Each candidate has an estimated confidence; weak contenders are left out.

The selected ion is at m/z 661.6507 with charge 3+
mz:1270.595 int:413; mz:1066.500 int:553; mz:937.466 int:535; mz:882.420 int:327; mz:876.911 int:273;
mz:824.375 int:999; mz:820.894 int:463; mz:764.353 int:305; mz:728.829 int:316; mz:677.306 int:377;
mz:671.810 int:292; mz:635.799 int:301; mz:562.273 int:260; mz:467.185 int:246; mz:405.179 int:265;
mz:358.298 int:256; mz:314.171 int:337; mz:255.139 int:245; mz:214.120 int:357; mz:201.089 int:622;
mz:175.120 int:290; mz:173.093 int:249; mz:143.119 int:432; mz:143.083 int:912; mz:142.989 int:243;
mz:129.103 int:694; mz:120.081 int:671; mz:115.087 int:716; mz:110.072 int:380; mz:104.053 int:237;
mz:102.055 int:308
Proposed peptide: AAAELADAGFEIFDSYHR 99%
Mass error: +6.7 ppm | Intensity explained: 77% | Bonds covered: 12 of 17 | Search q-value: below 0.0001 | Source protein: Radical SAM protein (C3Y92_20420, A0A4P6I683) | Residues: 241-258 | Order not shown by the fragments: D7-A8, G9-F10, S15-H17
Matched peaks: 175.120 [y1], 562.273 [y4], 677.306 [y5], 824.375 [y6], 937.466 [y7], 1066.500 [y8], 1270.595 [y10], 635.799 [y10(2+)], 728.829 [y12(2+)], 764.353 [y13(2+)], 820.894 [y14(2+)], 143.083 [b2], 214.120 [b3], 876.911 [y15-NH3(2+)], 115.087 [a2], 173.093 [int. AE-CO], 201.089 [int. AE], 314.171 [int. AEL], 405.179 [int. AGFE], 102.055 [imm(E)], 110.072 [imm(H)], 120.081 [imm(F)]

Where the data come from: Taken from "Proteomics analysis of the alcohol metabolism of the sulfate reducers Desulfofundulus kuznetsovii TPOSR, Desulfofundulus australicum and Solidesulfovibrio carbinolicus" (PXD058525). Sample conditions: material: cells; genotype: wild type; treatment: electron donor: methanol; dose: 20 mM; medium: sulfate basal medium with cobalt and vitamin B12; time: mid-exponential phase. Digestion protease: trypsin. Peptides were fragmented with HCD and the spectra were recorded on Orbitrap Exploris 480.